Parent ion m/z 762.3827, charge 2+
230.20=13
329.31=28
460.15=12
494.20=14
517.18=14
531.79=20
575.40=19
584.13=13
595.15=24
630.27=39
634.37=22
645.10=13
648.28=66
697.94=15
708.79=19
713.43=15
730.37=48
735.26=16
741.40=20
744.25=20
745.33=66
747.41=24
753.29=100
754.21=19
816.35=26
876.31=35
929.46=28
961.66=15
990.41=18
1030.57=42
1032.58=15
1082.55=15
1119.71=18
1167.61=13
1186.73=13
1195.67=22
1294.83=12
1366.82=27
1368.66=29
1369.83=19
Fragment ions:
460.15: y(6)+
494.20: b(4)+
517.18: y(7)+
575.40: y(13)-H2O++
595.15: b(5)+
630.27: y(8)+
697.94: y(15)++
745.33: y(9)+
753.29: p-H2O++
816.35: y(10)+
876.31: b(8)-H2O+
929.46: y(11)+
990.41: b(9)-NH3+
1030.57: y(12)+
1167.61: y(13)+
Possible identities:
1) [+42.0106]-SNIHTIADLGGGGGGR | confident
Calculated monoisotopic mass: 1522.7488 Da; Explained intensity: 46%; Bonds covered: 9 of 15; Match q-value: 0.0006; Source protein: TatD-related DNase (PAPYR_7304, A0ABQ8UGM0); Order not fixed by the main ion series: N2-I3, G11-R16

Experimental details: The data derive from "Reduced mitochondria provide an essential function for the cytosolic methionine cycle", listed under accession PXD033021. Species: Paratrimastix pyriformis. Sample conditions: material: cells; tmt channels: differential centrifugation subcellular fractions (LOPIT). Cleavage enzyme: trypsin. Fragmentation: CID; instrument: Orbitrap Fusion. Fragment masses are of low resolution, good to about 0.5 m/z.